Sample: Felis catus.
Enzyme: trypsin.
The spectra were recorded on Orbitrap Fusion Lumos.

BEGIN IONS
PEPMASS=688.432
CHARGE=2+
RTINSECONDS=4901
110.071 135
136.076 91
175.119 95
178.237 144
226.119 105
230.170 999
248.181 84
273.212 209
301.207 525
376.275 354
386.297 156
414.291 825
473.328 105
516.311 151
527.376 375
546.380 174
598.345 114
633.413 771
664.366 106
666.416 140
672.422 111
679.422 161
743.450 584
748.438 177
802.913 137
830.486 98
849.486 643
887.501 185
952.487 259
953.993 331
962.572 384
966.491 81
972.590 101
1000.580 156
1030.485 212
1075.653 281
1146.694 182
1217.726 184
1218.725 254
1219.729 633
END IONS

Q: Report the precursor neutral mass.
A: 1374.849 Da, which is the difference m/z − 1.00728 multiplied by 2.

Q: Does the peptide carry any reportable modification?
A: Yes. On the peptide: a TMT 6/10/11-plex tag on the N-terminus and a TMT 6/10/11-plex tag on K9.

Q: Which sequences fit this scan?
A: (+229.16)-ALITDSGLK(+229.16) (99%)

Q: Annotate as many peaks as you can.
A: [(230.17, "intact tag"), (273.21, "a1"), (301.21, "b1"), (376.28, "y1"), (386.30, "a2"), (414.29, "b2"), (527.38, "b3"), (546.38, "y3"), (633.41, "y4"), (679.42, "parent-H2O²⁺"), (743.45, "b5"), (748.44, "y5"), (830.49, "b6"), (849.49, "y6"), (887.50, "b7"), (962.57, "y7"), (972.59, "a8"), (1000.58, "b8"), (1075.65, "y8")]

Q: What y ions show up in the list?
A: y1, y3, y4, y5, y6, y7 and y8.

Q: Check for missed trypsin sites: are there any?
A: The peptide contains none.

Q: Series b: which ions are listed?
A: b1, b2, b3, b5, b6, b7 and b8.